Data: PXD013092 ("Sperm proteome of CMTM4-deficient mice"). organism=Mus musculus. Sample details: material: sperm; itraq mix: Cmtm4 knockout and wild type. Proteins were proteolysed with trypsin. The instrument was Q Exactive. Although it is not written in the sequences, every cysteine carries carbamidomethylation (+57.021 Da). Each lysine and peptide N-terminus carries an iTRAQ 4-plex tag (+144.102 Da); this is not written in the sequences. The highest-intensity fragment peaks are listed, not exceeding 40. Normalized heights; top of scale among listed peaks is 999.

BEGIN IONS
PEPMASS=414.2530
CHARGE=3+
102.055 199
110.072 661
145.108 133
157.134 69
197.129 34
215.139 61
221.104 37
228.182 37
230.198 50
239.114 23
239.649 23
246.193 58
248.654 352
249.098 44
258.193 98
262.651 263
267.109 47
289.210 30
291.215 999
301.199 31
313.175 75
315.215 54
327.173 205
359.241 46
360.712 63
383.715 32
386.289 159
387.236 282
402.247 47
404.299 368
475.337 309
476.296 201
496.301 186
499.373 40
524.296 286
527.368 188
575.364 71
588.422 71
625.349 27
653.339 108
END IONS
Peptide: LEHELAIK
Certainty: firm
Other contenders: -
PTMs: only the fixed ones; Molecular formula: C51[13C]6H97N13[15N]2O15; Calculated mass: 1239.7431 Da; Precursor error: -4.7 ppm; Intensity explained: 75%; Cleavages seen: 7 of 7; Source protein: Tektin-5 (Tekt5, G5E8A8); Residues the ladder does not order: none
Peak assignments:
y1 291.215
y2 404.299
y3 475.337
y4 588.422
b1 258.193
b2 387.236
b3 524.296
b3 2+ 262.651
b4 653.339
b4 2+ 327.173
b5 2+ 383.715
y2-H2O 386.289
a1 230.198
a3 496.301
int(EH-CO) 239.114
int(EH-H2O) 249.098
int(EH) 267.109
Imm-E 102.055
Imm-H 110.072
cleaved tag 145.108